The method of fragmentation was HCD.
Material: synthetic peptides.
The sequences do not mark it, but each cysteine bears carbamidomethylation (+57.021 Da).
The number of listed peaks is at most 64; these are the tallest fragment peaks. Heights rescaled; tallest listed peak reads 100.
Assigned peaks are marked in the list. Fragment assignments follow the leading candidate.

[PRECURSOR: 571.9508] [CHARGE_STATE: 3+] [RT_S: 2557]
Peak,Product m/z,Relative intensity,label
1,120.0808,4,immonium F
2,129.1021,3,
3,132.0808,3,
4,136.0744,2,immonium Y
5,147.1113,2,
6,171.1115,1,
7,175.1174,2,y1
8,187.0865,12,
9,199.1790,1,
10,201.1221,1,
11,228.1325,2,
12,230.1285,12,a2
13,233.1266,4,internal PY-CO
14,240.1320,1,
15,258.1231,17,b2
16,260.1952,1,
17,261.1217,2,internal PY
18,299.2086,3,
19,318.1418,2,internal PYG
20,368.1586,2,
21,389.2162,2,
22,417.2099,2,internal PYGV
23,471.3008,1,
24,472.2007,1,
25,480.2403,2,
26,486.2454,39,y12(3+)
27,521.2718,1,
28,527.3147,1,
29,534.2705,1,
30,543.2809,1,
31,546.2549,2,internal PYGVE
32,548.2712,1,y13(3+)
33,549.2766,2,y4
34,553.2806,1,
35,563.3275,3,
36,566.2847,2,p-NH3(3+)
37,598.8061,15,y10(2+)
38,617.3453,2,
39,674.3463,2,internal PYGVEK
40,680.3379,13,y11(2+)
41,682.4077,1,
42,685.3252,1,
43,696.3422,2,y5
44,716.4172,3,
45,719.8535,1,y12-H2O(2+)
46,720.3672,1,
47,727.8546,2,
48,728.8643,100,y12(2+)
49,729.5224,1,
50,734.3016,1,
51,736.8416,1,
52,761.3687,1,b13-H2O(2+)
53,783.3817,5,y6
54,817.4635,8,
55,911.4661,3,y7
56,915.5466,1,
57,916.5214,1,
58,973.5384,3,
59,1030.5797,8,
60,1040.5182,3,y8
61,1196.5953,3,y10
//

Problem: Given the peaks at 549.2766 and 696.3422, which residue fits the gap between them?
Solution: The observed gap, 147.0656, agrees with the residue mass of phenylalanine (F), 147.0684.

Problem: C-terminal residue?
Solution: Arginine, symbol R.

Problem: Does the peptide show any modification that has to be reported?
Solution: Modifications to report: none.

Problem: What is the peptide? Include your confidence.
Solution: AWPYGVEKSFSTWR [very strong, 99%]